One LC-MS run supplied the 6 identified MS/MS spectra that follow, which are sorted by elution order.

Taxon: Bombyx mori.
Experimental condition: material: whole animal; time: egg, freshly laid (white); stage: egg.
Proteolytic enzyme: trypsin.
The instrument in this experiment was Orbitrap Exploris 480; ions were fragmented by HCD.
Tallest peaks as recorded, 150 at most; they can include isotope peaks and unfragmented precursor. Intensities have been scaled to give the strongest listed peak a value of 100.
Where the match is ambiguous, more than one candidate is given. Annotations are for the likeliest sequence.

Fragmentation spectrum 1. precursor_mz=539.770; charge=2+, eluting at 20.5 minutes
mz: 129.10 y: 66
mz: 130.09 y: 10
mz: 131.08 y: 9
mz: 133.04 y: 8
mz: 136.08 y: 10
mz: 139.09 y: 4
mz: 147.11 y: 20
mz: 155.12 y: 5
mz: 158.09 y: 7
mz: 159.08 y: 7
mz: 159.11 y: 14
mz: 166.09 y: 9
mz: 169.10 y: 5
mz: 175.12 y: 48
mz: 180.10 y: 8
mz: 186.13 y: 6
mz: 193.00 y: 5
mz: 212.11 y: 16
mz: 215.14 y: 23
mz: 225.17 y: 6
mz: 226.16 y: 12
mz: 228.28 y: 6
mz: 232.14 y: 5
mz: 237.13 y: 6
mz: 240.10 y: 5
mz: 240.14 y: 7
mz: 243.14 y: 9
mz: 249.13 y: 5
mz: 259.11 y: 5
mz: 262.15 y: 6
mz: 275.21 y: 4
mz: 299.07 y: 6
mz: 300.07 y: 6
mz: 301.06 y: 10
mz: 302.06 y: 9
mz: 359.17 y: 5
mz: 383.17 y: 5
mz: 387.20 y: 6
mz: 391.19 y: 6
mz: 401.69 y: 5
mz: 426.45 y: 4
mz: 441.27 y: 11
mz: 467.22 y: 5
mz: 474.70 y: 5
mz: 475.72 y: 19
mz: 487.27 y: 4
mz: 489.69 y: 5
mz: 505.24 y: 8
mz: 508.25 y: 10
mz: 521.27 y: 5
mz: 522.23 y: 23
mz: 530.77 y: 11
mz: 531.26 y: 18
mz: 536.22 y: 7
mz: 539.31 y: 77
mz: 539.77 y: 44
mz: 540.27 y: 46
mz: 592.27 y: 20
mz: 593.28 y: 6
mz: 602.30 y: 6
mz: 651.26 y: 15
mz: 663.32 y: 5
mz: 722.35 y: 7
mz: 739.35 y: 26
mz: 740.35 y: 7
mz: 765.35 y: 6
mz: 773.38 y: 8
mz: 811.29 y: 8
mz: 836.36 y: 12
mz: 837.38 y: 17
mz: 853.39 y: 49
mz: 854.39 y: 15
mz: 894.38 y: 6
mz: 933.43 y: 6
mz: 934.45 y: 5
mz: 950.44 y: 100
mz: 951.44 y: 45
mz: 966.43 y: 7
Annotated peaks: 175.12 y1+, 391.19 y3+, 505.24 y4+, 592.27 y5+, 739.35 y6+, 853.39 y7+, 950.44 y8+, 475.72 y8++, 226.16 b2+, 487.27 b4+, 158.09 y1-NH3+, 836.36 y7-NH3+, 530.77 precursor-H2O++, 531.26 precursor-NH3++, 539.77 precursor++, 359.17 PNF internal, 740.35 y6+ M+1, 854.39 y7+ M+1, 951.44 y8+ M+1
Assignment: KPNFSNSER
Confidence in the match: confident, 99%
Alternatives: none

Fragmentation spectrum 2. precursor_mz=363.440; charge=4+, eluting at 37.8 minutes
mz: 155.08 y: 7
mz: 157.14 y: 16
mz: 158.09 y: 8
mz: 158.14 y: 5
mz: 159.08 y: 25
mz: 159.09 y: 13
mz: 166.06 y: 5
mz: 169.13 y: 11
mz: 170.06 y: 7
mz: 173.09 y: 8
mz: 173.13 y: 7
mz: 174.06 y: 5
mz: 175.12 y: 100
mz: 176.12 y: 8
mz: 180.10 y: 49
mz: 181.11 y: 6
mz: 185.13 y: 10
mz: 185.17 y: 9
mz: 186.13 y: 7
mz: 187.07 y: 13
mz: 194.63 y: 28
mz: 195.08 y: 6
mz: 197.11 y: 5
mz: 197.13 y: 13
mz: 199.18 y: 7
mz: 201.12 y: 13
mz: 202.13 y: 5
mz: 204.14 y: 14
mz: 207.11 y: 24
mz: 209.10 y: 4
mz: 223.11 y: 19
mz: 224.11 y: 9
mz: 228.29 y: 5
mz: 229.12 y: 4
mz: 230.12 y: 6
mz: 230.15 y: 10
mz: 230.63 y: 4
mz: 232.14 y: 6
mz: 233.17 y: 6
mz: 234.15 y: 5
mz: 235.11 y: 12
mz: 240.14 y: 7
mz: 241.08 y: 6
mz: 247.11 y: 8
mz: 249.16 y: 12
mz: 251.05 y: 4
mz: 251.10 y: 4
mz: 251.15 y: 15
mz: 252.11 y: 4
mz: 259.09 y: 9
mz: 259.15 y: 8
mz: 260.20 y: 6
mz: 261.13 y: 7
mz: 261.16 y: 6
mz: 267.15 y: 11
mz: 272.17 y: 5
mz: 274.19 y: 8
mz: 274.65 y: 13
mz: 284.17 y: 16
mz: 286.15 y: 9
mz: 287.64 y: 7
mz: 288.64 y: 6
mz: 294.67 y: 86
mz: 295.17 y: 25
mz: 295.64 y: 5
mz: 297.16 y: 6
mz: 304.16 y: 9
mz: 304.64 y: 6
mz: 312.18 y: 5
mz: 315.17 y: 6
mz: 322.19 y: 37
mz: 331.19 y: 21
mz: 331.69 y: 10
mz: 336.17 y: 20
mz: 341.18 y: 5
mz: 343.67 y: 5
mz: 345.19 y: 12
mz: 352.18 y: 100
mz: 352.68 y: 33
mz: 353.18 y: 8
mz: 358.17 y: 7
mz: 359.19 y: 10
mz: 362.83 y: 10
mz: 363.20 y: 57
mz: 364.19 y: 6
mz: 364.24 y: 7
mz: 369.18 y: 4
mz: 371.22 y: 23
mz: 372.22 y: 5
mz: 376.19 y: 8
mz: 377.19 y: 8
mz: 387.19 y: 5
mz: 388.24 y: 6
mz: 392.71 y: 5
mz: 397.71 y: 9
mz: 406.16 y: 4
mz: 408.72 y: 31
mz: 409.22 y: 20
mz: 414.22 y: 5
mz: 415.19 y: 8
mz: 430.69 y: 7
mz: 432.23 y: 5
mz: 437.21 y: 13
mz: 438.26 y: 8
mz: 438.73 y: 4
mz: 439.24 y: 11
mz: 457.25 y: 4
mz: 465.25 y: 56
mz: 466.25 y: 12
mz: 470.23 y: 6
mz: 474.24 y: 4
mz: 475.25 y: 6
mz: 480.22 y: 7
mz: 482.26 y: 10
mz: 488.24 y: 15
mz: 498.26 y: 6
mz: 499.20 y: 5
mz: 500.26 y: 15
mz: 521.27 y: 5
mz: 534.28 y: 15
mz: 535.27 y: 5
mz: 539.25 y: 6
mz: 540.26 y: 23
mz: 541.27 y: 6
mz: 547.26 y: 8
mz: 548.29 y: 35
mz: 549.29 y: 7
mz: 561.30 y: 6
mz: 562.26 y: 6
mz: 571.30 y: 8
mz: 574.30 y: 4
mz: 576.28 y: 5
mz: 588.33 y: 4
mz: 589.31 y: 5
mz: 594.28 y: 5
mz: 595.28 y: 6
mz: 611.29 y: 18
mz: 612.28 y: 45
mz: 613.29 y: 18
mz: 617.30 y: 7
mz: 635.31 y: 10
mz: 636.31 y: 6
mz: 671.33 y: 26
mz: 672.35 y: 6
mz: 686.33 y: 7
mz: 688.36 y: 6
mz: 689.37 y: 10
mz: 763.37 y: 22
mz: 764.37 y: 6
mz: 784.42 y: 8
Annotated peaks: 175.12 y1+, 388.24 y3+, 194.63 y3++, 259.15 y4++, 588.33 y5+, 294.67 y5++, 352.18 y6++, 408.72 y7++, 482.26 y8++, 611.29 y10++, 230.15 b2+, 359.19 b3+, 180.10 b3++, 488.24 b4+, 635.31 b5+, 158.09 y1-NH3+, 371.22 y3-NH3+, 500.26 y4-NH3+, 571.30 y5-NH3+, 686.33 y6-NH3+, 343.67 y6-NH3++, 341.18 b3-H2O+, 470.23 b4-H2O+, 617.30 b5-H2O+, 406.16 EEF internal, 176.12 y1+ M+1, 295.17 y5++ M+1, 352.68 y6++ M+1, 353.18 y6++ M+2, 372.22 y3-NH3+ M+1, 409.22 y7++ M+1
Assignment: TKEEFIDAEGRR
Confidence in the match: confident, 99%
Alternatives: none

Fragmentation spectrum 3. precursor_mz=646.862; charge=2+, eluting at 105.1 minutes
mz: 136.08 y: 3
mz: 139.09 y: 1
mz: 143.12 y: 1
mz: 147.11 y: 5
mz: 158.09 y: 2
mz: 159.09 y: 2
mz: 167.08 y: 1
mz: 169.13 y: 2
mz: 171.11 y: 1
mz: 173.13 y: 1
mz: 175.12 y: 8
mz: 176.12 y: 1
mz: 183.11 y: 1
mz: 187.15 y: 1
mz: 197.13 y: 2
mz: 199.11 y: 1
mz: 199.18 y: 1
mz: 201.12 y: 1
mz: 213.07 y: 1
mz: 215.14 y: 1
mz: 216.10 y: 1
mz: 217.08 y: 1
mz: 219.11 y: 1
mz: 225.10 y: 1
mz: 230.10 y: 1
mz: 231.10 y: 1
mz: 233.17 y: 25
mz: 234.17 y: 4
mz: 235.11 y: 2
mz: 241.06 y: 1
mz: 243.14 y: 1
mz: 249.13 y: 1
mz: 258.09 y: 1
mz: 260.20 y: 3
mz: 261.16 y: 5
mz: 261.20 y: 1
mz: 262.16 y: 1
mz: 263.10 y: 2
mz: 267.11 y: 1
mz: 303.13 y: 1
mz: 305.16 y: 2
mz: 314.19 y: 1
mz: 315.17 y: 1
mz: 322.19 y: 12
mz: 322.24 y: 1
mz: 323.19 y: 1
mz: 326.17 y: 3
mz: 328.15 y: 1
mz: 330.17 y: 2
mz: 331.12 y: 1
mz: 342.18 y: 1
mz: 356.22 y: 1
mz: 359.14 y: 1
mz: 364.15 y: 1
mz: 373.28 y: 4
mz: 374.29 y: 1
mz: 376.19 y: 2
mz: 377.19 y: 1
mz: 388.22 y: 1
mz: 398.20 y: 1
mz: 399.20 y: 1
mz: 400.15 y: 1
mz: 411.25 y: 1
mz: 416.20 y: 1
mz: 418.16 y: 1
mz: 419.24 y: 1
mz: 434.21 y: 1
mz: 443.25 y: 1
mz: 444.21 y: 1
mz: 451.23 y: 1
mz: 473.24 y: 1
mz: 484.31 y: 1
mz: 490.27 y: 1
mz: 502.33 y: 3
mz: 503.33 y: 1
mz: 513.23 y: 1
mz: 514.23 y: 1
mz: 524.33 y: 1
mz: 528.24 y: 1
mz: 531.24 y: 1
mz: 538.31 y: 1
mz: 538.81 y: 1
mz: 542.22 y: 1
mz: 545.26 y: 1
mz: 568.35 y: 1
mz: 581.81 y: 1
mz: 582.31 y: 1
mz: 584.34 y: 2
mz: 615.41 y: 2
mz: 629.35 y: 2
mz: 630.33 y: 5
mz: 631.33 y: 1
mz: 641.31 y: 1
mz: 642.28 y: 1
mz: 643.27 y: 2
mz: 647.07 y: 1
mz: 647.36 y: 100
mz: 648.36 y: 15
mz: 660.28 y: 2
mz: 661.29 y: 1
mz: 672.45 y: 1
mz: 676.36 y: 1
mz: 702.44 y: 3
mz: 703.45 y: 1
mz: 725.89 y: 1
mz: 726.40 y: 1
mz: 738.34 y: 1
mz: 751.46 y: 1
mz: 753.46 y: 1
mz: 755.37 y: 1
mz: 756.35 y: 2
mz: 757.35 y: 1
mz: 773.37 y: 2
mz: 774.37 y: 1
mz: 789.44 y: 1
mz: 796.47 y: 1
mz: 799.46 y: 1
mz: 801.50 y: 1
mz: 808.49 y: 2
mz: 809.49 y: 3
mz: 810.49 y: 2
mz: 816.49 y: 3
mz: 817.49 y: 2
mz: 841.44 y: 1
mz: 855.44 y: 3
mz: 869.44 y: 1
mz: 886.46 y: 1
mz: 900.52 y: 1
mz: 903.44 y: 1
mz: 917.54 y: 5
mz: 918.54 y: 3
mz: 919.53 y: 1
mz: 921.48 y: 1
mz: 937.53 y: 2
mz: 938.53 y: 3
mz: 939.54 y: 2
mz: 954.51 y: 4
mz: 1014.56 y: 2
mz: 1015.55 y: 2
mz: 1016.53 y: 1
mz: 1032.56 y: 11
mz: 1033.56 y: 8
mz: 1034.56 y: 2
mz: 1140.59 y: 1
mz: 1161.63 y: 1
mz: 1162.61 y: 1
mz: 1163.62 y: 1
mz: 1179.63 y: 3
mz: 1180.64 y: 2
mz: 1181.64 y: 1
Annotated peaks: 147.11 y1+, 260.20 y2+, 373.28 y3+, 502.33 y4+, 615.41 y5+, 702.44 y6+, 816.49 y7+, 917.54 y8+, 1032.56 y9+, 1179.63 y10+, 261.16 b2+, 376.19 b3+, 484.31 y4-H2O+, 799.46 y7-NH3+, 1014.56 y9-H2O+, 1161.63 y10-H2O+, 1162.61 y10-NH3+, 233.17 a2+, 303.13 TNS internal, 315.17 NSL internal, 330.17 SLE internal, 331.12 DTN internal, 356.22 LEL internal, 364.15 FDT internal, 418.16 DTNS internal, 443.25 SLEL internal, 444.21 NSLE internal, 234.17 a2+ M+1, 262.16 b2+ M+1, 374.29 y3+ M+1, 377.19 b3+ M+1, 503.33 y4+ M+1, 703.45 y6+ M+1, 817.49 y7+ M+1, 918.54 y8+ M+1, 919.53 y8+ M+2, 1033.56 y9+ M+1, 1034.56 y9+ M+2, 1163.62 y10-NH3+ M+1, 1180.64 y10+ M+1, 1181.64 y10+ M+2
Assignment: LFDTNSLELLK
Confidence in the match: confident, 99%
Alternatives: none

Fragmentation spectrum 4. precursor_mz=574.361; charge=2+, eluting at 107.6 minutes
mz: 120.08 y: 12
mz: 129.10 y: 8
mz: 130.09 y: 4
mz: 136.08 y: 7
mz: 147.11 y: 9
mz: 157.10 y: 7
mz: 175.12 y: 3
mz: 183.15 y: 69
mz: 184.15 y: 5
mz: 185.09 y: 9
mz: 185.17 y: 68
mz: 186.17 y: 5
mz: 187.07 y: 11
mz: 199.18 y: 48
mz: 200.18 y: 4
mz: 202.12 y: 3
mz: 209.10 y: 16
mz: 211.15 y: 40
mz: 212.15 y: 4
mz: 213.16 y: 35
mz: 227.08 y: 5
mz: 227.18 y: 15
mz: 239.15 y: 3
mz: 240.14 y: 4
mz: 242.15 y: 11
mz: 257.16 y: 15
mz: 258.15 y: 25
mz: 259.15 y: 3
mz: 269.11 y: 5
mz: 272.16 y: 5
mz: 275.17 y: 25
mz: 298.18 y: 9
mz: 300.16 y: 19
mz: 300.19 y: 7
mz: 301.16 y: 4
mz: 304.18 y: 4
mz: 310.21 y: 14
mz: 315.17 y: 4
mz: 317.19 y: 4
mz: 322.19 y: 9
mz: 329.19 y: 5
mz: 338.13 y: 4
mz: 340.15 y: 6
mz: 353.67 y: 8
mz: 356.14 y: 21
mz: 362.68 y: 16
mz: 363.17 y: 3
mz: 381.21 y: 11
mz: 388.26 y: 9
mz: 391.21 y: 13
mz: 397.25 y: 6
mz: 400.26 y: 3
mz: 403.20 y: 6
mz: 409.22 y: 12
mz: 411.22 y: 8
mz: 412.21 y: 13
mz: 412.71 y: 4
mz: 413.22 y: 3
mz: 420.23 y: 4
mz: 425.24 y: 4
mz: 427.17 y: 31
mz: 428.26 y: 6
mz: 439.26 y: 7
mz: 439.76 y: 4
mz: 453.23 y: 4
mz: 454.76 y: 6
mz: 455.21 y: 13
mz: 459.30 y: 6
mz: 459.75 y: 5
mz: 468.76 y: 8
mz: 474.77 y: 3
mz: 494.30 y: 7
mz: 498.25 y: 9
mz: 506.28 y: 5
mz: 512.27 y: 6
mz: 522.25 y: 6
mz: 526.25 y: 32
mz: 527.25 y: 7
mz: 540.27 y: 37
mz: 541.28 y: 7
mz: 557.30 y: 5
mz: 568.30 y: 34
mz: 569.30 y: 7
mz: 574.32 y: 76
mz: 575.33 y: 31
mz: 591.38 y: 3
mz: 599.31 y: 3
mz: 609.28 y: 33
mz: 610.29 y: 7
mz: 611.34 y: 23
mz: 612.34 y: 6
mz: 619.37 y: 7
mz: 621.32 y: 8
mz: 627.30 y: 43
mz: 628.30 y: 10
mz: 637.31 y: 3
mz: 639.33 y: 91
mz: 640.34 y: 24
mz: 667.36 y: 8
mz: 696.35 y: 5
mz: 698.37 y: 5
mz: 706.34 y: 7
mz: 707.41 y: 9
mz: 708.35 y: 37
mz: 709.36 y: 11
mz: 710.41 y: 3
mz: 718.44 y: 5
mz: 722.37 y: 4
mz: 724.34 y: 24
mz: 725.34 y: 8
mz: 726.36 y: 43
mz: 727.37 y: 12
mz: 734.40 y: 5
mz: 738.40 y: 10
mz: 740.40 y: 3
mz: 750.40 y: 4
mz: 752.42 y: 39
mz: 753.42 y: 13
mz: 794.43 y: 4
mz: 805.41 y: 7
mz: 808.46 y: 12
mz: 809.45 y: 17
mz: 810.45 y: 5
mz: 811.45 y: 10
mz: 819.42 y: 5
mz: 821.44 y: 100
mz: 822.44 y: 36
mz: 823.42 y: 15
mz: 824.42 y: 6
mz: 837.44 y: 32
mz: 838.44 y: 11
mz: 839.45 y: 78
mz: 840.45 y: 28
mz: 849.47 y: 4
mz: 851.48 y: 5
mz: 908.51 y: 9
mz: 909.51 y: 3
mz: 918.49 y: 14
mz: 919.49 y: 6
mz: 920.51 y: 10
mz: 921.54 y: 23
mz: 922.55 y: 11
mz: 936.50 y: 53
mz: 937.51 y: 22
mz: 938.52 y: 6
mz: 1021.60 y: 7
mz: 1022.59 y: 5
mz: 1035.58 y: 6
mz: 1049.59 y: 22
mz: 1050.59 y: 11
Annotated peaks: 147.11 y1+, 381.21 y3+, 494.30 y4+, 707.41 y6+, 808.46 y7+, 921.54 y8+, 227.18 b2+, 129.10 y1-H2O+, 130.09 y1-NH3+, 199.18 a2+, 120.08 imm(F), 200.18 a2+ M+1, 922.55 y8+ M+1
Assignment: LILTNVISFK
Confidence in the match: probable, 90%
Alternatives: none

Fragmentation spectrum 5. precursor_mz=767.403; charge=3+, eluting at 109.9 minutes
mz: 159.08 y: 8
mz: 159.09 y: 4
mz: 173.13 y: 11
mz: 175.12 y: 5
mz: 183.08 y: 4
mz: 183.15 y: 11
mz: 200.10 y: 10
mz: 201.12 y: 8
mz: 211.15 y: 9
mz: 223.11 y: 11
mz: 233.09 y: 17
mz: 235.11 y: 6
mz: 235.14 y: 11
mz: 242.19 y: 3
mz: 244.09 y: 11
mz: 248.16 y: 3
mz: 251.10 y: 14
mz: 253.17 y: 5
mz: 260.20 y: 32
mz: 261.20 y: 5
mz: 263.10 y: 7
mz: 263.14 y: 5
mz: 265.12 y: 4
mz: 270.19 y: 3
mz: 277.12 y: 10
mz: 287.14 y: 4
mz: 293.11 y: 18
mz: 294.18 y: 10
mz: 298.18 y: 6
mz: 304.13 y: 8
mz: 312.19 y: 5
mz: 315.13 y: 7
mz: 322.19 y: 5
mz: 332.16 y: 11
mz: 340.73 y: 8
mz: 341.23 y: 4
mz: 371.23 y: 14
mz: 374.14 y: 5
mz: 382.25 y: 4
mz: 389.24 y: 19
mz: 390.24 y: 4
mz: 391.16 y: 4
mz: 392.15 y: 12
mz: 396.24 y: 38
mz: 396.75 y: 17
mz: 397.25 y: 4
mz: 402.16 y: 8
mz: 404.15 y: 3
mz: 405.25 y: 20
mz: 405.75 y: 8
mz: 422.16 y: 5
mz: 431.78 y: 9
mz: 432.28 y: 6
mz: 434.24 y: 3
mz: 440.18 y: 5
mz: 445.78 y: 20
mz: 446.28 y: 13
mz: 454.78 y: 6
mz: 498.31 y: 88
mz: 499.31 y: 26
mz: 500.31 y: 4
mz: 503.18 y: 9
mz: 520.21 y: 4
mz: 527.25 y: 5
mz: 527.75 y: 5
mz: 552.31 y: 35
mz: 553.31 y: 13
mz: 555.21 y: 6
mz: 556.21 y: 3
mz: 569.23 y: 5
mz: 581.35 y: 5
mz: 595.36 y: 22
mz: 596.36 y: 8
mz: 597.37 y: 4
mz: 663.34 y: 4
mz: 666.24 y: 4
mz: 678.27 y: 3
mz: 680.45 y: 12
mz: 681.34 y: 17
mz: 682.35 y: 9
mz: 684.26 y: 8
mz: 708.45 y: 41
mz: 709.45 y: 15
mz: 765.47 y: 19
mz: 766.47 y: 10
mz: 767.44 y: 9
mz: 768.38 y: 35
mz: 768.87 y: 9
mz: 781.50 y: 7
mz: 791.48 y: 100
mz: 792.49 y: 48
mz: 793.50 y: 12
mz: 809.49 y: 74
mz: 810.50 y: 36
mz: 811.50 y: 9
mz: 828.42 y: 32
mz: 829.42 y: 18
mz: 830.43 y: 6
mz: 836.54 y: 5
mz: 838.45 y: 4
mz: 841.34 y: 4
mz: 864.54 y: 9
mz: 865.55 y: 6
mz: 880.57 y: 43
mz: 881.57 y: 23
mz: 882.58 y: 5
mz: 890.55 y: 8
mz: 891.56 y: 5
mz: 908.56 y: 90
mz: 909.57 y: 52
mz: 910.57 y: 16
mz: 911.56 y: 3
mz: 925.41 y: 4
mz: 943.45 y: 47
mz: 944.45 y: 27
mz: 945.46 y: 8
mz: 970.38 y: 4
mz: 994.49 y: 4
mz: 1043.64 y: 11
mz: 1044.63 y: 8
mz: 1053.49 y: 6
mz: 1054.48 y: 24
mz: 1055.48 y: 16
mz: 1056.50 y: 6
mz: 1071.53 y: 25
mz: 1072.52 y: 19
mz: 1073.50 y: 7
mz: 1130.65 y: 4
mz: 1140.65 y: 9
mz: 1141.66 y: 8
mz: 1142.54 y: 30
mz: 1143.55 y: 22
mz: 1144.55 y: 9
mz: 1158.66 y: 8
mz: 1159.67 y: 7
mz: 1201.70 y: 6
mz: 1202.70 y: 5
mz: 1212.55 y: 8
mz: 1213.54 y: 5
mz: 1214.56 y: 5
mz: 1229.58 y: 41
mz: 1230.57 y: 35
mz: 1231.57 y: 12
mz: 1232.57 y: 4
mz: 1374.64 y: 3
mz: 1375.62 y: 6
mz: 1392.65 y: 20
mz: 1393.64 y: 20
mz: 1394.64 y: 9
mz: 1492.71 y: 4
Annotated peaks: 260.20 y2+, 389.24 y3+, 552.31 y4+, 828.42 y6+, 943.45 y7+, 1142.54 y9+, 1229.58 y10+, 1392.65 y11+, 270.19 b2+, 498.31 b4+, 595.36 b5+, 298.18 b5++, 708.45 b6+, 809.49 b7+, 405.25 b7++, 908.56 b8+, 454.78 b8++, 1158.66 b10+, 242.19 y2-H2O+, 371.23 y3-H2O+, 663.34 y5-H2O+, 1053.49 y8-H2O+, 1054.48 y8-NH3+, 527.25 y8-H2O++, 1212.55 y10-NH3+, 1374.64 y11-H2O+, 1375.62 y11-NH3+, 253.17 b2-NH3+, 791.48 b7-H2O+, 396.24 b7-H2O++, 890.55 b8-H2O+, 445.78 b8-H2O++, 1140.65 b10-H2O+, 680.45 a6+, 781.50 a7+, 880.57 a8+, 159.08 SA internal, 173.13 TV-CO internal, 183.15 PL-CO internal, 200.10 AQ internal, 201.12 TV internal, 211.15 PL internal, 223.11 YS-CO internal, 233.09 YS-H2O internal, 235.11 DF-CO internal, 235.14 VY-CO internal, 244.09 QD internal, 251.10 YS internal, 263.10 DF internal, 263.14 VY internal, 265.12 EY-CO internal, 277.12 FE internal, 287.14 SAQ internal, 293.11 EY internal, 294.18 PLT-H2O internal, 312.19 PLT internal, 315.13 AQD internal, 374.14 DFE-H2O internal, 391.16 QDF internal, 392.15 DFE internal, 402.16 SAQD internal, 404.15 EYE-H2O internal, 422.16 EYE internal, 440.18 FEY internal, 520.21 QDFE internal, 555.21 DFEY internal, 569.23 FEYE internal, 261.20 y2+ M+1, 390.24 y3+ M+1, 396.75 b7-H2O++ M+1, 397.25 b7-H2O++ M+2, 405.75 b7++ M+1, 446.28 b8-H2O++ M+1, 499.31 b4+ M+1, 500.31 b4+ M+2, 527.75 y8-H2O++ M+1, 553.31 y4+ M+1, 556.21 DFEY internal M+1, 596.36 b5+ M+1, 709.45 b6+ M+1, 792.49 b7-H2O+ M+1, 793.50 b7-H2O+ M+2, 810.50 b7+ M+1, 811.50 b7+ M+2, 829.42 y6+ M+1, 830.43 y6+ M+2, 881.57 a8+ M+1, 882.58 a8+ M+2, 891.56 b8-H2O+ M+1, 909.57 b8+ M+1, 910.57 b8+ M+2, 944.45 y7+ M+1, 945.46 y7+ M+2, 1055.48 y8-NH3+ M+1, 1143.55 y9+ M+1, 1144.55 y9+ M+2, 1159.67 b10+ M+1, 1230.57 y10+ M+1, 1231.57 y10+ M+2, 1232.57 y10+ M+3, 1393.64 y11+ M+1, 1394.64 y11+ M+2
Assignment: LRLDPLTVYSAQDFEYELK
Confidence in the match: confident, 99%
Alternatives: none

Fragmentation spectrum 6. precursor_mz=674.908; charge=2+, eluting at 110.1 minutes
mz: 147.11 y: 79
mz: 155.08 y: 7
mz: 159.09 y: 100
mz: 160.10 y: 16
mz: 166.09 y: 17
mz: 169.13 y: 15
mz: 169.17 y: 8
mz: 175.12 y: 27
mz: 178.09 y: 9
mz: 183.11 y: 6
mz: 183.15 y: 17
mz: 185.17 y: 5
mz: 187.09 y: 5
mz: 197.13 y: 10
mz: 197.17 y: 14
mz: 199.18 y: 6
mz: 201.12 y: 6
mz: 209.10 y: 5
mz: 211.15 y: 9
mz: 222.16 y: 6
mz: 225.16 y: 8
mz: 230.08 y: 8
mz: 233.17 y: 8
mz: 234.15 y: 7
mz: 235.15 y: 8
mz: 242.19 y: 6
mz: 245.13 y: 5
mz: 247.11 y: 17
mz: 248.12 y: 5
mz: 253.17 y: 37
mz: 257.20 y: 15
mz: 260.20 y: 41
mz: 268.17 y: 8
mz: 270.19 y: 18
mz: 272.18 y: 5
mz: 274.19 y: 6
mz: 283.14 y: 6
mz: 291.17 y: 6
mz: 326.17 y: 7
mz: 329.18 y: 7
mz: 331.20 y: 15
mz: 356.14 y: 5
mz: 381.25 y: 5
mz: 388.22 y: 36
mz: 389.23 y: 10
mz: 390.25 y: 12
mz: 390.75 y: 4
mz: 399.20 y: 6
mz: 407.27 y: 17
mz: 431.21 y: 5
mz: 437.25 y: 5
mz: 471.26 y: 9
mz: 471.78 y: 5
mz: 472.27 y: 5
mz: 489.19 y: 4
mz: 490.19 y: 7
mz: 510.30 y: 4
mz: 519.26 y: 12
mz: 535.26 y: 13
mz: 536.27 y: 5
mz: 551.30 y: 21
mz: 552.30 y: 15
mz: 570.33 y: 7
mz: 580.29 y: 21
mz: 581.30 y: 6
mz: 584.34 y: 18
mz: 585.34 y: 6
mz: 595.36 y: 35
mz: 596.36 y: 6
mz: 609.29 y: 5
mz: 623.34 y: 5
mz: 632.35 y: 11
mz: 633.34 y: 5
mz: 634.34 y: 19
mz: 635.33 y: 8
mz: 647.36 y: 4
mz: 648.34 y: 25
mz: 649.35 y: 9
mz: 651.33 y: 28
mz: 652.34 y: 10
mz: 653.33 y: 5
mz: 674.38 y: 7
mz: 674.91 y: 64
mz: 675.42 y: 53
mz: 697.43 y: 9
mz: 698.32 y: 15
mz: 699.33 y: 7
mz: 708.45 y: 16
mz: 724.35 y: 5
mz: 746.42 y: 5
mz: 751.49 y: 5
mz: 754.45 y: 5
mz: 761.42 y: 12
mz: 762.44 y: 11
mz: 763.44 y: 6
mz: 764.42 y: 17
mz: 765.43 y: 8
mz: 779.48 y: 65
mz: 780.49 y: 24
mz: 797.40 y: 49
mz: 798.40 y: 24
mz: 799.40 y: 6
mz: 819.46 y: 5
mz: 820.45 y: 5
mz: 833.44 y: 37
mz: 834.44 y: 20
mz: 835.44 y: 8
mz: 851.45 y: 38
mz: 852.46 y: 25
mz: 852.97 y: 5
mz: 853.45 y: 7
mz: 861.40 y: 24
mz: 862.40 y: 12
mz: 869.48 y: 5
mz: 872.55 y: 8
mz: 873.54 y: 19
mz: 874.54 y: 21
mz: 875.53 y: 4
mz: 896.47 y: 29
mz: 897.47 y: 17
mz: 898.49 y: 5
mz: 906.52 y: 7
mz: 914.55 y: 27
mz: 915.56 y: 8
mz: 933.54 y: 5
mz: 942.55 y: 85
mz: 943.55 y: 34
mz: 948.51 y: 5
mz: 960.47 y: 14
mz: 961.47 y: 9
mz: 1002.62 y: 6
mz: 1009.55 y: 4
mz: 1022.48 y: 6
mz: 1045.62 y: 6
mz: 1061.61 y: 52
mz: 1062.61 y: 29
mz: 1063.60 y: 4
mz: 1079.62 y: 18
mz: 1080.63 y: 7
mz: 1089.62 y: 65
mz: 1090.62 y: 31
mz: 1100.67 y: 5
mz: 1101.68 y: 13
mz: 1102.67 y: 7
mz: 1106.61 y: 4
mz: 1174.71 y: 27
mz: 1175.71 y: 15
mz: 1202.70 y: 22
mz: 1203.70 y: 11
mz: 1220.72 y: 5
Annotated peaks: 147.11 y1+, 260.20 y2+, 407.27 y3+, 570.33 y4+, 754.45 y6+, 869.48 y7+, 1079.62 y9+, 270.19 b2+, 595.36 b5+, 708.45 b6+, 779.48 b7+, 390.25 b7++, 942.55 b8+, 471.78 b8++, 1089.62 b9+, 1202.70 b10+, 1061.61 y9-H2O+, 253.17 b2-NH3+, 914.55 a8+, 1174.71 a10+, 674.91 precursor++, 326.17 PID internal, 510.30 PIDIA internal, 390.75 b7++ M+1, 596.36 b5+ M+1, 780.49 b7+ M+1, 915.56 a8+ M+1, 943.55 b8+ M+1, 1062.61 y9-H2O+ M+1, 1080.63 y9+ M+1, 1090.62 b9+ M+1, 1175.71 a10+ M+1, 1203.70 b10+ M+1
Assignment: IRPIDIAYFLK
Confidence in the match: confident, 99%
Alternatives: none
Further peaks fit a co-eluting peptide: KKPVALLMHGLLGSADDWLLM(ox)GPSK, charge 4, m/z 674.12; its peaks: 234.15 y2+, 257.20 b2+, 331.20 y3+, 388.22 y4+, 535.26 y5+, 648.34 y6+, 761.42 y7+